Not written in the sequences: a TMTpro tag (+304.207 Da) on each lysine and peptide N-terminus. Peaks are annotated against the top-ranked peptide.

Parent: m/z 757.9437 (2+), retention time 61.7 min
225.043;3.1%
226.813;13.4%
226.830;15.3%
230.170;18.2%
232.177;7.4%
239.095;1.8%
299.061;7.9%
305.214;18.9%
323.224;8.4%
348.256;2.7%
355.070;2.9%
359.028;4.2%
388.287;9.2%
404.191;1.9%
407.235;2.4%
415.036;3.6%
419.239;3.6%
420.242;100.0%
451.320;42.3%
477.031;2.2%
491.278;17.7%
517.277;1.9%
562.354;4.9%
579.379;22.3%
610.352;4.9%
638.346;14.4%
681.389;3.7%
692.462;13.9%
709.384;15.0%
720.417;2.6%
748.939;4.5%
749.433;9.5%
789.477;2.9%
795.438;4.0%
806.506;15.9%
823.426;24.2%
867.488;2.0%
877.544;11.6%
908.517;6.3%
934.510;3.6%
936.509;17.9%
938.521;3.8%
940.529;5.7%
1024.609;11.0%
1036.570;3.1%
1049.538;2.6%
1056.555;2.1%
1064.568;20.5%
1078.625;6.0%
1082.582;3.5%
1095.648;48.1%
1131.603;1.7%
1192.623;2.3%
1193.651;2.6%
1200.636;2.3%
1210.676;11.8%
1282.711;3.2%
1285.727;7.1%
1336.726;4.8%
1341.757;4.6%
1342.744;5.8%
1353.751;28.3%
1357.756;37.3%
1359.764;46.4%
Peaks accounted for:
- 451.320: y1 +K
- 579.379: y2 +Q
- 692.462: y3 +L
- 806.506: y4 +N
- 877.544: y5 +A
- 1024.609: y6 +F
- 1095.648: y7 +A
- 420.242: b1 +N[Deamidated]
- 491.278: b2 +A
- 638.346: b3 +F
- 709.384: b4 +A
- 823.426: b5 +N
- 936.509: b6 +L
- 1064.568: b7 +Q
- 562.354: y2-NH3
- 789.477: y4-NH3
- 1078.625: y7-NH3
- 610.352: a3
- 681.389: a4
- 908.517: a6
- 1036.570: a7
- 748.939: precursor-H2O++
- 749.433: precursor-NH3++
- 404.191: int(AFAN)
- 305.214: whole tag
Call: N[Deamidated]AFANLQK - 99%
Calculated mass: 1513.8750 Da
Precursor mass error: -1.4 ppm
Backbone bonds with an ion: 7 of 7
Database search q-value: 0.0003

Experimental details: Protein digestion was performed with trypsin. The instrument in this experiment was Orbitrap Fusion Lumos.